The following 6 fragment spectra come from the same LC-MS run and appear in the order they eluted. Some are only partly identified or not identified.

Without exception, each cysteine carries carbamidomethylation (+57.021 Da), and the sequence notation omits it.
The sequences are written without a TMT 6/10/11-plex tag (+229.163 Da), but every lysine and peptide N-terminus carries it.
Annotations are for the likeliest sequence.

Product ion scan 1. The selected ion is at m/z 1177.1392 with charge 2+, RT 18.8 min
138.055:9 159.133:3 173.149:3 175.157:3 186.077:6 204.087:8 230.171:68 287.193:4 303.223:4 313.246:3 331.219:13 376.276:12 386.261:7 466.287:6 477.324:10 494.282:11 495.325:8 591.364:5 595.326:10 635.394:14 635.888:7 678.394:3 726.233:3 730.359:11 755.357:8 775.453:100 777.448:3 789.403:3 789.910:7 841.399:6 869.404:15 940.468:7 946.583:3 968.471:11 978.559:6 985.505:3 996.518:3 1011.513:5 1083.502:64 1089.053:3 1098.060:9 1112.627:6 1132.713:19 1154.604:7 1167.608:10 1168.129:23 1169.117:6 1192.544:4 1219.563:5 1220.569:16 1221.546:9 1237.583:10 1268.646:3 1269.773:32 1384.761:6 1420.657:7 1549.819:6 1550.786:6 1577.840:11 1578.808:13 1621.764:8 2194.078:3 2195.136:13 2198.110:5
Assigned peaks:
mz,ion
376.276,y1
477.324,y2
591.364,y3
678.394,y4
775.453,y5
1132.713,y6
1269.773,y7
635.394,y7^2
1011.513,y13^2
331.219,b1
494.282,b2
595.326,b3
755.357,b4
869.404,b5
968.471,b6
1083.502,b7
1220.569,b8
1577.840,b9
789.403,b9^2
303.223,a1
466.287,a2
1549.819,a9
1168.129,precursor-NH3^2
495.325,internal HK
230.171,tag ion
789.910,b9^2 isotope
Rank 1: TYTCNVDHKPSNTK via the M+1 peak
Estimated confidence: secure
Also possible: nothing close
Chemical formula: C93[13C]12H169N24[15N]3O31S; Residues the ladder does not order: none

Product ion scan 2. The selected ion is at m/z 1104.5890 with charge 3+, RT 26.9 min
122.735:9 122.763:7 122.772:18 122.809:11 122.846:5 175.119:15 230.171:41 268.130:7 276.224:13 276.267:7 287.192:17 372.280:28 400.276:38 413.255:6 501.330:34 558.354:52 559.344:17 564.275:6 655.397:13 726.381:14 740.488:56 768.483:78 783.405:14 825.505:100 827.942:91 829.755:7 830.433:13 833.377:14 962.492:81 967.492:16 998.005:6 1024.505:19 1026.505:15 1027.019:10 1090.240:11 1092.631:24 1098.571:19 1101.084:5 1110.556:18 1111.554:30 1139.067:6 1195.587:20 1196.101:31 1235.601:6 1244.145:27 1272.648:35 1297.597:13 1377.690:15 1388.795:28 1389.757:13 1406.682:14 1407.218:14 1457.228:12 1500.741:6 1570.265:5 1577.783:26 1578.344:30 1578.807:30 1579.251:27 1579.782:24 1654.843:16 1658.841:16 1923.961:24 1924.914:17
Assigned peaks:
mz,ion
175.119,y1
726.381,y8
783.405,y9
967.492,y11
1024.505,y12
1111.554,y13
1297.597,y15
1654.843,y16
827.942,y16^2
1923.961,y19
962.492,y19^2
998.005,y20^2
1026.505,y21^2
1110.556,y23^2
1139.067,y24^2
1195.587,y25^2
1244.145,y26^2
1272.648,y27^2
1377.690,y29^2
287.192,b1
400.276,b2
501.330,b3
558.354,b4
655.397,b5
768.483,b6
825.505,b7
1092.631,b10
1388.795,b14
1101.084,b20^2
1235.601,y26-NH3^2
372.280,a2
740.488,a6
1098.571,precursor-H2O^3
268.130,internal GPP[Oxidation]
230.171,tag ion
Rank 1: GLTGPIGPP[Oxidation]GPAGAPGDKGESGPSGPAGPTGAR
Estimated confidence: probable
Also possible: nothing close
Chemical formula: C137[13C]8H233N39[15N]2O47; Residues the ladder does not order: P11-A12, P15-D17, G19-E20, P23-S24, P26-A32

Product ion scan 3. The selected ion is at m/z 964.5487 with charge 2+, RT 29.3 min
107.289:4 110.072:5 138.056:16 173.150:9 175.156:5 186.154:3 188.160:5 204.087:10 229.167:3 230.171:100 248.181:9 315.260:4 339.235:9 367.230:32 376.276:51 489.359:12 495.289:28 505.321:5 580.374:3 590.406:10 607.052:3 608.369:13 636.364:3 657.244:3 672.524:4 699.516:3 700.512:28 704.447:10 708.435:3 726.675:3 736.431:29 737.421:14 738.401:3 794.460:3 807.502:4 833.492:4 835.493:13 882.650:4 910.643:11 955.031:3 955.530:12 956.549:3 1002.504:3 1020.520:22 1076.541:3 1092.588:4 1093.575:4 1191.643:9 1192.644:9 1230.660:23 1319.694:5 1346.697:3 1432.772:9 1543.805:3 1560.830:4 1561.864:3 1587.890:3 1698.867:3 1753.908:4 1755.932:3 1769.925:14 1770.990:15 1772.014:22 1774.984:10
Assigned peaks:
mz,ion
376.276,y1
489.359,y2
590.406,y3
704.447,y4
833.492,y5
1092.588,y7
1191.643,y8
1319.694,y9
367.230,b1
495.289,b2
608.369,b3
736.431,b4
835.493,b5
1543.805,y11-NH3
339.235,a1
580.374,a3
708.435,a4
807.502,a5
955.031,precursor-H2O^2
955.530,precursor-NH3^2
110.072,immonium H
230.171,tag ion
1192.644,y8 isotope
Rank 1: HQLQVQMENTLK via the M+1 peak
Estimated confidence: secure
Also possible: nothing close
Chemical formula: C78[13C]8H145N21[15N]2O24S; Residues the ladder does not order: Q6-M7

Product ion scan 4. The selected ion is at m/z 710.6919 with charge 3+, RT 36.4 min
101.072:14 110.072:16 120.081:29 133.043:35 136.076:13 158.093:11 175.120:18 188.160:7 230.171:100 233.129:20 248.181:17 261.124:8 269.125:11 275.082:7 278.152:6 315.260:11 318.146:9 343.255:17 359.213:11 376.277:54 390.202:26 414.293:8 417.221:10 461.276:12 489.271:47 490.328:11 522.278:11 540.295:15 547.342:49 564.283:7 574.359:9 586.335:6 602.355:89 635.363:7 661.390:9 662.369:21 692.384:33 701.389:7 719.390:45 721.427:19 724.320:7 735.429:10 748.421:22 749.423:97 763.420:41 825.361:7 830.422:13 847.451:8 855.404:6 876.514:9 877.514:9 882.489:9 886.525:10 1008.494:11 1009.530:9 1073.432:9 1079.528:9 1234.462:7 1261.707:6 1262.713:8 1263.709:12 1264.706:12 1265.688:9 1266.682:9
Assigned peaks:
mz,ion
376.277,y1
547.342,y3
662.369,y4
719.390,y5
847.451,y6
390.202,b1
489.271,b2
602.355,b3
749.423,b4
830.422,y6-NH3
461.276,a2
574.359,a3
721.427,a4
233.129,internal PY-CO
261.124,internal PY
275.082,internal GGC
318.146,internal PYG
101.072,immonium Q
120.081,immonium F
133.043,immonium C(cam)
136.076,immonium Y
230.171,tag ion
Rank 1: CVLFPYGGCQGN[Deamidated]GNK
Estimated confidence: secure
Also possible: nothing close
Chemical formula: C87[13C]8H146N22[15N]2O27S2; Residues the ladder does not order: P5-C9, G13-N14

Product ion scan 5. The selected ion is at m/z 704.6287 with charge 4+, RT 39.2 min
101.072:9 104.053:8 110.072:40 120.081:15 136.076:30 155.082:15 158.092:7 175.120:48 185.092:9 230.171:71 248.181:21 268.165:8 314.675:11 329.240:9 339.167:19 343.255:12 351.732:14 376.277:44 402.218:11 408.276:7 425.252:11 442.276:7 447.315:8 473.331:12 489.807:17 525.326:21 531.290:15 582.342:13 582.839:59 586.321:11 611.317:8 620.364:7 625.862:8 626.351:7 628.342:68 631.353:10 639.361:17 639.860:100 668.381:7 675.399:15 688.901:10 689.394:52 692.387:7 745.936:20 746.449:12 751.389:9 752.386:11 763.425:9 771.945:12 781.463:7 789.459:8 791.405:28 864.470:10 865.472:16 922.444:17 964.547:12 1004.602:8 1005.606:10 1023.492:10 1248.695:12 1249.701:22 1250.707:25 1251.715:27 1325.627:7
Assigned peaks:
mz,ion
175.120,y1
531.290,y5
628.342,y6
314.675,y6^2
791.405,y7
922.444,y8
1023.492,y9
1325.627,y13
351.732,b2^2
408.276,b3^2
489.807,b4^2
525.326,b5^2
582.839,b6^2
639.860,b7^2
689.394,b8^2
745.936,b9^2
789.459,b10^2
158.092,y1-NH3
611.317,y6-NH3
631.353,b7-NH3^2
155.082,internal PG
268.165,internal PGI
104.053,immonium M
136.076,immonium Y
230.171,tag ion
Rank 1: KDLYAN[Deamidated]NVLSGGTTMYPGIADR
Estimated confidence: favoured
Also possible: KDLYANN[Deamidated]VLSGGTTMYPGIADR, outside chance
The peaks do not settle the modification site.

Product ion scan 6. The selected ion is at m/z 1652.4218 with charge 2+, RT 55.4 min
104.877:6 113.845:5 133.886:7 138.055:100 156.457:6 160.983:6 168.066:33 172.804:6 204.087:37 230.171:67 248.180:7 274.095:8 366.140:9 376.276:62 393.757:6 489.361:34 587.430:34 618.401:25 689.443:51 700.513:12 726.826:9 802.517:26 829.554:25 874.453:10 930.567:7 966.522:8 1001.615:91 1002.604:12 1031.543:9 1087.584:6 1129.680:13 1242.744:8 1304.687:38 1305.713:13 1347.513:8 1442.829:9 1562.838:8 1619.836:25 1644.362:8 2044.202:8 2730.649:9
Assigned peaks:
mz,ion
376.276,y1
489.361,y2
618.401,y3
689.443,y4
802.517,y5
930.567,y6
1129.680,y8
1242.744,y9
1442.829,y11
587.430,b1
700.513,b2
829.554,b3
1001.615,b5
1304.687,b8
1619.836,b11
874.453,b12^2
966.522,b14^2
1087.584,b16^2
230.171,tag ion
Rank 1: KLEGDSTDLSDQIAELQAQIAELK via the M+1 peak
Estimated confidence: secure
Also possible: nothing close
Chemical formula: C135[13C]12H247N32[15N]3O49; Residues the ladder does not order: G4-D5, S6-D8, L9-D11, Q17-A18

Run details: The sample analysed here came from Homo sapiens. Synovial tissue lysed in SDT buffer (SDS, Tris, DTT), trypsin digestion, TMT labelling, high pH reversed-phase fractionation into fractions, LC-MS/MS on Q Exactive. Experimental condition: run type: fraction series; material: synovial tissue; mixed groups: rheumatoid arthritis pools and osteoarthritis pools; extract: high pH reversed-phase peptide fraction. The sample was digested using trypsin. Mass spectrometer Q Exactive, fragmentation HCD.